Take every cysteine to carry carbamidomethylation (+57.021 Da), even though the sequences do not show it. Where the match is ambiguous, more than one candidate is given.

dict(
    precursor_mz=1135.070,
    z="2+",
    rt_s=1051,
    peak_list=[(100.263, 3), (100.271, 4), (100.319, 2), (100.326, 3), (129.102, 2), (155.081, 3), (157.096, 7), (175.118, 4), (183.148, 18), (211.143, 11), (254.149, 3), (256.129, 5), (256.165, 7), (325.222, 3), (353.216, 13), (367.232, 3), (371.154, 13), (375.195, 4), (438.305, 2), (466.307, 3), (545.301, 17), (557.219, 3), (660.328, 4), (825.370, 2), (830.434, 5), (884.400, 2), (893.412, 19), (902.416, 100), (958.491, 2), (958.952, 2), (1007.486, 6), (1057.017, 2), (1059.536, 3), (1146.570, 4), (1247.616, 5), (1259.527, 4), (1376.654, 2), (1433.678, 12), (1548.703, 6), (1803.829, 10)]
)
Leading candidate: GVVPIPGTDGETSTQGLDGLAER (99%)
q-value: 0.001
Protein: Fructose-bisphosphate aldolase (fba, Q86A67)
Precursor neutral mass: 2268.125 Da
Order not shown by the fragments: G1-V2, P6-T8, G16-L17, G19-L20, A21-E22
Labelled peaks:
129.102	a2
155.081	int. PG
157.096	b2
175.118	y1
183.148	int. PI-CO
211.143	int. PI
256.129	int. PGT
256.165	b3
325.222	a4
353.216	b4
371.154	int. PGTD
375.195	y3
545.301	y5
557.219	int. PGTDGE
660.328	y6
830.434	y8
893.412	y18-H2O++
902.416	y18++
958.491	y9
958.952	y19++
1007.486	y20++
1057.017	y21++
1059.536	y10
1146.570	y11
1247.616	y12
1376.654	y13
1433.678	y14
1548.703	y15
1803.829	y18

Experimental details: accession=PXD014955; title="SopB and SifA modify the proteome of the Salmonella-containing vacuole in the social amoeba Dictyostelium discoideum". Species listed for the study: Dictyostelium discoideum and Salmonella enterica subsp. enterica serovar Typhimurium str. 14028S. Experimental condition: fraction: gel slice 6. Proteins were digested with trypsin. Instrument: Q Exactive (fragmentation by HCD).